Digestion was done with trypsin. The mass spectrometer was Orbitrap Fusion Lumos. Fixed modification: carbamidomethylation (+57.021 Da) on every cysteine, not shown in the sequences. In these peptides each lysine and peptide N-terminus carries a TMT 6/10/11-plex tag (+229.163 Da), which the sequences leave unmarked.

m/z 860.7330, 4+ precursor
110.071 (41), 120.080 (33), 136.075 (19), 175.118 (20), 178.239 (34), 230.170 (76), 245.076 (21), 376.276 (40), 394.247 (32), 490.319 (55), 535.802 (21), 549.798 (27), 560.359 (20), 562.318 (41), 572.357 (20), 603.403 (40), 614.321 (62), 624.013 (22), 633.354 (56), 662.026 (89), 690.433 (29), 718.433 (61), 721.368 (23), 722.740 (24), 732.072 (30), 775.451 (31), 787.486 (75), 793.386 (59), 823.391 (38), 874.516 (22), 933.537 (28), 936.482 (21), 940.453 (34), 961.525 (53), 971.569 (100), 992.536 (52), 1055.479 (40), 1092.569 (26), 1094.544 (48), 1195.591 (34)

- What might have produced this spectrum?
  FIIDGWHEVDAKNPLFQPSPSLNK - 0.99

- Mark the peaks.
  110.071: imm. H; 120.080: imm. F; 230.170: intact tag; 376.276: y(1); 394.247: y(5)²⁺; 490.319: b(2); 549.798: b(7)²⁺; 603.403: b(3); 614.321: b(8)²⁺; 624.013: b(12)³⁺; 662.026: b(13)³⁺; 690.433: y(4); 718.433: b(4); 721.368: b(10)²⁺; 732.072: b(15)³⁺; 775.451: b(5); 787.486: y(5); 874.516: y(6); 933.537: a(6); 961.525: b(6); 971.569: y(7); 992.536: b(13)²⁺

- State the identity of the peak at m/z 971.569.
  m/z 971.569 is due to y(7), that is, the last 7 residues (PSPSLNK), charge 1+.

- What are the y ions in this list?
  y1, y4, y5, y6 and y7.

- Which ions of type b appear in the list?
  b2, b3, b4, b5, b6, b7, b8, b10, b12, b13 and b15.

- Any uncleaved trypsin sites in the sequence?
  n = 1; after K12.